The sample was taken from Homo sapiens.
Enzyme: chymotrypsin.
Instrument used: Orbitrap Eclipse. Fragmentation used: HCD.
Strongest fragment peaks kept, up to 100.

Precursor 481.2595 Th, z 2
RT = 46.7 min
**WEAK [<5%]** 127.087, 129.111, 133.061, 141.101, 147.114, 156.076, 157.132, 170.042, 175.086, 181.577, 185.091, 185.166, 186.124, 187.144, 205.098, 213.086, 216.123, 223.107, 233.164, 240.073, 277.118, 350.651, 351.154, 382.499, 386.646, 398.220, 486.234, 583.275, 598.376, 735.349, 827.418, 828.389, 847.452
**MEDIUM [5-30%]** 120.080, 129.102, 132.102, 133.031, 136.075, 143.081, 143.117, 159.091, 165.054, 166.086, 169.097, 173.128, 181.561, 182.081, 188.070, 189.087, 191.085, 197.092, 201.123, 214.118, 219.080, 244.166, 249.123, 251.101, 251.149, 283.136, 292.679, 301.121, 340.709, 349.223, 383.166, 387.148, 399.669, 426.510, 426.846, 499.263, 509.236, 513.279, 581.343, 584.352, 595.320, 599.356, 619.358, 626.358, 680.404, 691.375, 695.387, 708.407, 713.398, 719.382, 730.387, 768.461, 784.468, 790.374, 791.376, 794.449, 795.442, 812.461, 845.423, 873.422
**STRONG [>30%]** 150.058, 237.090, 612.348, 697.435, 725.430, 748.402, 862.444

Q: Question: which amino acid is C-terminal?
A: M, that is, methionine.

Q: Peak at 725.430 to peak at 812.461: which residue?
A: The spacing comes out at 87.031. That corresponds to serine (S), residue mass 87.032.

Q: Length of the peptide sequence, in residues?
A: The peptide is 8 residues long.

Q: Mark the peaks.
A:
- y1, 150.058
- int(IS-CO), 173.128
- a2, 186.124
- b2-NH3, 197.092
- int(IS), 201.123
- b2, 214.118
- y2-H2O, 219.080
- y2, 237.090
- b7-NH3++, 398.220
- b4, 499.263
- int(NERL), 513.279
- a5, 584.352
- b5-NH3, 595.320
- b5, 612.348
- y5, 619.358
- a6, 697.435
- b6-NH3, 708.407
- b6, 725.430
- y6-H2O, 730.387
- y6, 748.402
- a7, 784.468
- b7-H2O, 794.449
- b7-NH3, 795.442
- b7, 812.461
- y7-NH3, 845.423
- y7, 862.444

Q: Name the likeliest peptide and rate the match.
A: VNERLISM
Confidence: 99%
Lower-ranked matches: -

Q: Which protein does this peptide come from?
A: Sodium/potassium-transporting ATPase subunit alpha-1 (ATP1A1, P05023), residues 845 to 852 (shared; other genes: 2).

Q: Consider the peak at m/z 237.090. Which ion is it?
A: The m/z 237.090 peak is y2, meaning the last 2 residues (SM), charge 1+.

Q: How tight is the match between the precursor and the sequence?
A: The error is -1.9 ppm relative to the theoretical m/z of 481.2604.

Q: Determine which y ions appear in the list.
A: y1, y2, y5, y6 and y7.